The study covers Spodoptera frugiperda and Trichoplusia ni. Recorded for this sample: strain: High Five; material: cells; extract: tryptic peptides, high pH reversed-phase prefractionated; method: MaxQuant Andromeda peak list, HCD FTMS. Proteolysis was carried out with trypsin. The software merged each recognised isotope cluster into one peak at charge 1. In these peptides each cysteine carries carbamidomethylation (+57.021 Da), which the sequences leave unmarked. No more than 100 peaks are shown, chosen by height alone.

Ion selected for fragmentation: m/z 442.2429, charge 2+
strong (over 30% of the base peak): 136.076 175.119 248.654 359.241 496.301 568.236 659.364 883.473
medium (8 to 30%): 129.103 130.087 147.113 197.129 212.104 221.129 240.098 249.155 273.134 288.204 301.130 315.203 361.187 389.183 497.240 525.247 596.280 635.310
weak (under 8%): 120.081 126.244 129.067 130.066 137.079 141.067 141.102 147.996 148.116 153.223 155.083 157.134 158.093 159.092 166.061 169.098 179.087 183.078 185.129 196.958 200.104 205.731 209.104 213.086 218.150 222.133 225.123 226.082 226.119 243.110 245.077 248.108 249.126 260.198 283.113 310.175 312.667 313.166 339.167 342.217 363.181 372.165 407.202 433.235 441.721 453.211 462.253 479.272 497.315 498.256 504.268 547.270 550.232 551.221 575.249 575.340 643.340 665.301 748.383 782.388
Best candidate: [Gln->pyro-Glu]-QLYHAIR
Conf.: 98%
Modified residues: cyclisation to pyroglutamate on the N-terminus; Chemical formula: C41H62N12O10; Bonds covered: 5 of 6; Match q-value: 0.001
Fragment ions: immonium Y = 136.076; immonium Y M+1 = 137.079; int. AI-CO = 157.134; y1-NH3 = 158.093; y1 = 175.119; int. AI = 185.129; a2 = 197.129; int. HA = 209.104; b2 = 225.123; y4++ = 248.654; y4++ M+1 = 249.155; int. YH-CO = 273.134; y2 = 288.204; int. YH = 301.130; y3-NH3 = 342.217; y3 = 359.241; int. YHA = 372.165; precursor-H2O++ = 433.235; y4-NH3 = 479.272; y4 = 496.301; b4 = 525.247; b5 = 596.280; y5 = 659.364